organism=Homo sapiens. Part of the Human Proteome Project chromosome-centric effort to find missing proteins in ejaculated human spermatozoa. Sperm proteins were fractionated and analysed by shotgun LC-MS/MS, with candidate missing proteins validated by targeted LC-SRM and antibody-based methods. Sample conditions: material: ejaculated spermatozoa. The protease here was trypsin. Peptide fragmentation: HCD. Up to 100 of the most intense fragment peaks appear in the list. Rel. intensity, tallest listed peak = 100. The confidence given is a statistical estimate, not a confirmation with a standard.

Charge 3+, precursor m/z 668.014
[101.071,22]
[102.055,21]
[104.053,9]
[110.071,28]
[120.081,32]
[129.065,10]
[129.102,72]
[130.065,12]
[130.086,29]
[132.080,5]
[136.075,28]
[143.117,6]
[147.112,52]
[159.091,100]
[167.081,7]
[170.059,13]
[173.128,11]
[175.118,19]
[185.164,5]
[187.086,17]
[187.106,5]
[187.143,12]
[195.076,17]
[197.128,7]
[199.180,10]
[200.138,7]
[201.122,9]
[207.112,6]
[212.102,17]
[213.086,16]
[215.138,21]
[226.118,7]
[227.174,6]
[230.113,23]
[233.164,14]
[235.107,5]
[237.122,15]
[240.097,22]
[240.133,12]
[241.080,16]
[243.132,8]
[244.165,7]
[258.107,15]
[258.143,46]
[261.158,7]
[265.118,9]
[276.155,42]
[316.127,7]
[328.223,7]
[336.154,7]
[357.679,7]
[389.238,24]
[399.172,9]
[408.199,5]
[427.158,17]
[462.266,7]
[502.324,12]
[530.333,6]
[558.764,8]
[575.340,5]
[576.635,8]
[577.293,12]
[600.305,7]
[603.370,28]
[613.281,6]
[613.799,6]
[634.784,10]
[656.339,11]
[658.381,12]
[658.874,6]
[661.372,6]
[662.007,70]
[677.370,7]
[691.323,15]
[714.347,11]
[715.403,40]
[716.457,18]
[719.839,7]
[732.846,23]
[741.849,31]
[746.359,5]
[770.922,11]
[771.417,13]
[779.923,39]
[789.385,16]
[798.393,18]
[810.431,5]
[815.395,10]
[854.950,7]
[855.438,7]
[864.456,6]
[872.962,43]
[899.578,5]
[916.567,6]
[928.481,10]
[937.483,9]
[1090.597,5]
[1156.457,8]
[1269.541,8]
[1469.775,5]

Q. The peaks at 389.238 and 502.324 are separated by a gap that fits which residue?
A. The step is 113.086; leucine or isoleucine (L/I) has residue mass 113.084 and matches it.

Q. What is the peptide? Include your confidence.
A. QEWENNRESLITLIEK (confidence 99%)

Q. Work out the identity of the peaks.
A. 101.071 a1; 102.055 imm. E; 129.102 y1-H2O; 130.086 y1-NH3; 147.112 y1; 159.091 imm. W; 173.128 int. SL-CO; 187.143 int. IT-CO; 197.128 int. IT-H2O; 199.180 int. LI-CO; 201.122 int. SL; 215.138 int. IT; 227.174 int. LI; 230.113 a2; 240.097 b2-H2O; 241.080 b2-NH3; 243.132 int. IE; 258.107 b2; 258.143 y2-H2O; 276.155 y2; 316.127 int. EW; 328.223 int. LIT; 389.238 y3; 427.158 b3-NH3; 502.324 y4; 603.370 y5; 634.784 b10-H2O(2+); 658.381 y11(2+); 662.007 prec-H2O(3+); 691.323 b11-H2O(2+); 715.403 y12(2+); 716.457 y6; 741.849 b12-H2O(2+); 770.922 y13-H2O(2+); 771.417 y13-NH3(2+); 779.923 y13(2+); 798.393 b13-H2O(2+); 864.456 y14-NH3(2+); 872.962 y14(2+); 916.567 y8; 937.483 y15(2+); 1156.457 b9-NH3; 1269.541 b10-NH3

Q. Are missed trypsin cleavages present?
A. Total missed: 1 (after R7).

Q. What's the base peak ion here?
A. m/z: 159.091 | Ion: imm. W | Description: the immonium ion of tryptophan